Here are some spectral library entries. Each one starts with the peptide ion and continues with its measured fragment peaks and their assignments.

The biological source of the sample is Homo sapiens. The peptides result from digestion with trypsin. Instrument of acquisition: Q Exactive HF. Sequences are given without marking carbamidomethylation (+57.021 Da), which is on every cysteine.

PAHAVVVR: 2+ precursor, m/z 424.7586
110.071: 89 "imm H"
115.087: 3
116.071: 4
120.081: 4
129.102: 49
136.076: 32
136.088: 3
138.066: 3
141.102: 38 "a2"
147.113: 18
155.118: 25
169.097: 11 "b2"
171.023: 6
171.150: 3 "int. VV-CO"
173.129: 4
175.119: 60 "y1"
181.108: 16 "int. AH-CO"
186.124: 7
197.128: 4
199.144: 3 "int. VV"
200.139: 85
201.122: 3
203.086: 2
209.103: 38 "int. AH"
216.099: 4
219.088: 5
227.370: 3
228.134: 7
230.151: 9
231.043: 4
235.145: 15
237.099: 4
242.150: 3
244.094: 9
244.165: 3
257.161: 8 "y2-NH3"
258.145: 4
259.039: 3
274.188: 3 "y2"
275.208: 6
276.155: 4
280.141: 5 "int. AHA"
283.179: 3
295.699: 5
306.156: 15 "b3"
308.135: 7
308.174: 3
311.173: 6
315.130: 6
322.186: 12
340.713: 76 "y6^2"
345.705: 14
349.200: 3 "a4"
358.714: 5
367.165: 3
372.127: 3
372.677: 3
373.256: 10 "y3"
376.243: 15
376.734: 4
377.194: 18 "b4"
381.225: 10
392.709: 3
409.715: 3
415.706: 7
446.241: 2
459.243: 2
465.762: 3
466.243: 2
472.323: 38 "y4"
472.402: 3
473.172: 3
477.304: 26
487.284: 3
488.230: 2
506.234: 10
515.265: 3
529.296: 7
543.361: 100 "y5"
556.210: 3
575.329: 5 "b6"
586.323: 20
590.390: 4
620.282: 59
620.408: 4
631.262: 5
634.330: 4
635.336: 6
651.309: 5
671.326: 3
680.420: 30 "y6"
720.325: 3
722.346: 9
727.333: 3
733.371: 3
734.393: 4
743.352: 18
744.352: 25
749.388: 10
751.458: 20 "y7"
Match confidence: confident, 99%

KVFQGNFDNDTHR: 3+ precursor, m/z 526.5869
110.071: 11 "imm H"
112.087: 2 "imm R-NH3"
120.081: 100 "imm F"
127.050: 5
129.102: 76
133.043: 2
133.061: 3
136.075: 2
147.113: 9
156.592: 3 "y2^2"
165.103: 11
172.072: 5 "int. GN"
175.119: 34 "y1"
183.149: 11
187.109: 3
187.144: 2
191.119: 2
200.175: 2 "a2"
207.116: 8 "y3^2"
212.139: 3
219.149: 7 "int. VF-CO"
228.172: 5 "b2"
231.150: 5
234.126: 2
244.093: 5
247.144: 2 "int. VF"
252.148: 2
258.144: 2
263.103: 3 "int. FD"
264.630: 3 "y4^2"
274.121: 4
276.132: 11 "int. FQ"
283.103: 3
300.132: 3 "int. QGN"
304.623: 3
306.663: 2
312.177: 14 "y2"
313.142: 3 "y5-NH3^2"
315.177: 3
320.132: 2
333.152: 3
342.183: 2
347.245: 2 "a3"
350.185: 2
362.143: 3
370.653: 3 "y6-NH3^2"
372.146: 2
375.240: 5 "b3"
392.265: 2
402.177: 3
413.226: 28 "y3"
425.710: 2
434.719: 5
444.190: 3 "y7-NH3^2"
447.199: 3 "int. FQGN"
452.699: 4 "y7^2"
486.271: 3 "b4-NH3"
503.296: 2 "b4"
509.562: 2
515.568: 3
521.216: 2
528.252: 17 "y4"
543.289: 3 "b5-NH3"
560.322: 4 "b5"
576.231: 3
585.240: 5
593.258: 2 "y10-H2O^2"
602.255: 2 "y10^2"
642.295: 37 "y5"
657.335: 12 "b6-NH3"
674.362: 9 "b6"
740.305: 7 "y6-NH3"
757.324: 29 "y6"
767.305: 3
768.298: 5
809.411: 2
904.393: 8 "y7"
936.460: 6 "b8"
1018.454: 3
1057.464: 2
1057.513: 6
1058.435: 7 "y9-NH3"
1075.450: 15 "y9"
1186.480: 3
1186.493: 6 "y10-NH3"
1203.517: 3 "y10"
1315.555: 3
Match confidence: confident, 99%